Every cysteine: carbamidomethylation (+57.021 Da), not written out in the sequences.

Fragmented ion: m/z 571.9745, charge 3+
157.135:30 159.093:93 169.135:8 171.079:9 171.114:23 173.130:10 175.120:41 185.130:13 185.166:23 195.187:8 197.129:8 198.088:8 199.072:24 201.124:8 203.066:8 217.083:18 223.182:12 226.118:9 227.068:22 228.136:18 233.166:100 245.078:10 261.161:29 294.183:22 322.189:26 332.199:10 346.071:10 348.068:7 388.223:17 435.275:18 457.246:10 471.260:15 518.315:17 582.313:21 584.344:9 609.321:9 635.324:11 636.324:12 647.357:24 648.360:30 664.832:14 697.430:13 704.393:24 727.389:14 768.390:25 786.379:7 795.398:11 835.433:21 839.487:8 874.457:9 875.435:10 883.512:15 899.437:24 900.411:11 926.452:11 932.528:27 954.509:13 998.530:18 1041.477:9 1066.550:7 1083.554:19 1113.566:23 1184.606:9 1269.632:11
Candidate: FIALWENNK(+42.01)VYFK (80%)
Peaks accounted for: {"y2": 294.183, "y3": 457.246, "y7": 954.509, "y8": 1083.554, "y9": 1269.632, "y9^2": 635.324, "y11^2": 727.389, "b2": 261.161, "b3": 332.199, "b7": 874.457, "a2": 233.166, "imm. W": 159.093}

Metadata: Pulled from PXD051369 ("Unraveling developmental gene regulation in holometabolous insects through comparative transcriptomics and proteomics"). The sample originates from Bombyx mori. Recorded for this sample: material: whole animal; time: egg, freshly laid (white); stage: egg. Protein digestion was performed with trypsin. Data were collected with HCD fragmentation on Orbitrap Exploris 480.